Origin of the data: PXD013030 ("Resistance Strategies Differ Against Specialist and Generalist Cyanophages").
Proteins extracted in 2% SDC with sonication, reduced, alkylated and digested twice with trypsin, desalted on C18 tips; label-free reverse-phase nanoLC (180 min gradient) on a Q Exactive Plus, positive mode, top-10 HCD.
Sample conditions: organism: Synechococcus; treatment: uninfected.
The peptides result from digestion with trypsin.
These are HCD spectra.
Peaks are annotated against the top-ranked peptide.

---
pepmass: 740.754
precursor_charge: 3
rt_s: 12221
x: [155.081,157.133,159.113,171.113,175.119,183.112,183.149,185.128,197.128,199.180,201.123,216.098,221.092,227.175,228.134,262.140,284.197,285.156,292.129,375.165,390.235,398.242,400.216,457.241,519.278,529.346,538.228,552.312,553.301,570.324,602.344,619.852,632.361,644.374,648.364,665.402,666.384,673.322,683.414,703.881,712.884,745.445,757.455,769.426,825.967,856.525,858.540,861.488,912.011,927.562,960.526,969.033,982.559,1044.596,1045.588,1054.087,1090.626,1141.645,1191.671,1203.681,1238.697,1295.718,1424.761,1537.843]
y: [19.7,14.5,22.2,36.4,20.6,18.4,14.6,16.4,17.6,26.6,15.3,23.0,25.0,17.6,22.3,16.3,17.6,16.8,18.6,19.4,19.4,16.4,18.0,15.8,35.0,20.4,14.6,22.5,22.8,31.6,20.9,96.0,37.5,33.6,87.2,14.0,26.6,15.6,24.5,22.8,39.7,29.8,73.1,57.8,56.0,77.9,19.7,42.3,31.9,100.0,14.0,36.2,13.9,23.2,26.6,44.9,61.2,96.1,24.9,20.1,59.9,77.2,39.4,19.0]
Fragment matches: 262.140 is y2 +DK | 390.235 is y3 +K | 519.278 is y4 +E | 632.361 is y5 +I | 745.445 is y6 +L | 1044.596 is y9 +GEL | 1141.645 is y10 +P | 1238.697 is y11 +P | 619.852 is y11²⁺ | 1295.718 is y12 +G | 648.364 is y12²⁺ | 1424.761 is y13 +E | 712.884 is y13²⁺ | 1537.843 is y14 +L | 769.426 is y14²⁺ | 825.967 is y15²⁺ +L | 861.488 is y16²⁺ +A | 912.011 is y17²⁺ +T | 969.033 is y18²⁺ +N | 1054.087 is y20²⁺ +GL | 171.113 is b2 +IG | 284.197 is b3 +L | 398.242 is b4 +N | 570.324 is b6 +TA | 683.414 is b7 +L | 982.559 is b10 +LEG | 703.881 is y13-H2O²⁺ | 960.526 is y18-NH3²⁺ | 552.312 is b6-H2O | 553.301 is b6-NH3 | 665.402 is b7-H2O | 666.384 is b7-NH3 | 155.081 is int(GP) | 157.133 is int(AL-CO) | 185.128 is int(AL) | 199.180 is int(LL-CO) | 216.098 is int(NT) | 227.175 is int(LL) | 228.134 is int(LN) | 285.156 is int(GLN) | 400.216 is int(LNTA)
Putative peptide: IGLNTALLEGPPGELLIEKDK (confidence 0.99)
Mods: none; Share of listed intensity explained: 67%; Cleavages seen: 17 of 20; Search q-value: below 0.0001; Order not fixed by the main ion series: G13-L15, D20-K21